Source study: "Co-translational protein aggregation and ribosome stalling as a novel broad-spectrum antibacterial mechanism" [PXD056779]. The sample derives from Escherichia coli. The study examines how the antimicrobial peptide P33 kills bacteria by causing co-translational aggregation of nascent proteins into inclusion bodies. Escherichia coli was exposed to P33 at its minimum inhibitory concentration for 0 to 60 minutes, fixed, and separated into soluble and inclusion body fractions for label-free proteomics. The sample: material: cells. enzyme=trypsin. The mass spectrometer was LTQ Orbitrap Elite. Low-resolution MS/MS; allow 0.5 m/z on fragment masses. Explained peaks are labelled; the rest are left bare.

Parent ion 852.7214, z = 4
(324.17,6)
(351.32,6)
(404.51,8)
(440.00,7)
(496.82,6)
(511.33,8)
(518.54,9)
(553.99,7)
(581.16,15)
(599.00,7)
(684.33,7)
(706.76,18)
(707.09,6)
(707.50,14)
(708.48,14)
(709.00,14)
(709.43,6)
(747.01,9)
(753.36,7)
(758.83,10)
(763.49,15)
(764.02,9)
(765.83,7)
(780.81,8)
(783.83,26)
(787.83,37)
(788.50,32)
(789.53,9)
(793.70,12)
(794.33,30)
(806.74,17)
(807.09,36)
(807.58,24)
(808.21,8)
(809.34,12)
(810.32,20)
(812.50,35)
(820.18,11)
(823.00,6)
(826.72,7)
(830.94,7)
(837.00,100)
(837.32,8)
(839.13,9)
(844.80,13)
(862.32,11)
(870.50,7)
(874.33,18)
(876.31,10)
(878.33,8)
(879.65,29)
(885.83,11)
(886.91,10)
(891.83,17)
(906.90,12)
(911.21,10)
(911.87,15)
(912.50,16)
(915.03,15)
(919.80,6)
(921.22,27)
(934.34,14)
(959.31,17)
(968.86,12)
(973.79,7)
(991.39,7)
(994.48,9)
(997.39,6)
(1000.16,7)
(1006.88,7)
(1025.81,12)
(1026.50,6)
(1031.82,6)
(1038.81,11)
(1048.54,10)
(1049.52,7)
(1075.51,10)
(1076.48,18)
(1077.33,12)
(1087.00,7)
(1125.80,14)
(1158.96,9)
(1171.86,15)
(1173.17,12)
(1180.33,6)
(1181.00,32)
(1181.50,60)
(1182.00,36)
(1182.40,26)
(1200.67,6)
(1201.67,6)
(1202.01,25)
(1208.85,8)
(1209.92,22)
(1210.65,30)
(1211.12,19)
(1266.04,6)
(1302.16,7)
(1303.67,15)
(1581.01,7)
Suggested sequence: not identified